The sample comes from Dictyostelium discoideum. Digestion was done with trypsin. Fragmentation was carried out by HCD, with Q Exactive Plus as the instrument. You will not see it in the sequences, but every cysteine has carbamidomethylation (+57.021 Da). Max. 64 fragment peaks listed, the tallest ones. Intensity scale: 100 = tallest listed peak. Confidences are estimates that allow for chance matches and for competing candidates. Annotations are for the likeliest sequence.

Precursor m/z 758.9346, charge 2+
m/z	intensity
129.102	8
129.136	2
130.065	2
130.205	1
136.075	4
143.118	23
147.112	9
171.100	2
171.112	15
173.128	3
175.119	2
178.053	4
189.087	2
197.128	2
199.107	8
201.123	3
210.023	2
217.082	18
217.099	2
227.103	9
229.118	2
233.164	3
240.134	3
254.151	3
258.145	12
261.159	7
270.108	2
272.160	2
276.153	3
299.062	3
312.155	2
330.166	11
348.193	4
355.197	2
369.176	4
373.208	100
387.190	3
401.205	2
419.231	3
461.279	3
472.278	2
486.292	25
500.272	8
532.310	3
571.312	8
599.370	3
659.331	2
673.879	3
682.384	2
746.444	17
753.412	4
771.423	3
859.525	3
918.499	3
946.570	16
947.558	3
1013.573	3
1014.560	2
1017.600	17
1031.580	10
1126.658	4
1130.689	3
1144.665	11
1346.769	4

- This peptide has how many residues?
  Its length is 14 residues.

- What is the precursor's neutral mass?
  Result 1515.855 Da; calc: (m/z − 1.00728) × 2.

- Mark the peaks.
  {"y1+ +K": 147.112, "y2+ +E": 276.153, "y3+ +P": 373.208, "y4+ +I": 486.292, "y5+ +I": 599.370, "y6+ +F": 746.444, "y7+ +L": 859.525, "y8+ +S": 946.570, "y9+ +A": 1017.600, "y10+ +L": 1130.689, "y12+ +SE": 1346.769, "y12++": 673.879, "b2+ +AV": 171.112, "b3+ +S": 258.145, "b4+ +E": 387.190, "b5+ +L": 500.272, "b6+ +A": 571.312, "b8+ +SL": 771.423, "b9+ +F": 918.499, "b10+ +I": 1031.580, "b11+ +I": 1144.665, "y1-H2O+": 129.102, "y3-H2O+": 355.197, "b3-H2O+": 240.134, "b4-H2O+": 369.176, "b8-H2O+": 753.412, "b10-H2O+": 1013.573, "b11-H2O+": 1126.658, "a2+": 143.118, "a5+": 472.278, "internal SL-CO": 173.128, "internal SE-CO": 189.087, "internal PE-CO": 199.107, "internal SL": 201.123, "internal SE": 217.082, "internal PE": 227.103, "internal LF-CO": 233.164, "internal LAS-H2O": 254.151, "internal LF": 261.159, "internal LAS": 272.160, "internal SEL-H2O": 312.155, "internal SEL": 330.166, "internal SLF": 348.193, "internal SELA": 401.205, "internal ASLF": 419.231, "internal SLFI": 461.279}

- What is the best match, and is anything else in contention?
  AVSELASLFIIPEK
Confidence: 0.99
Could also be: n/a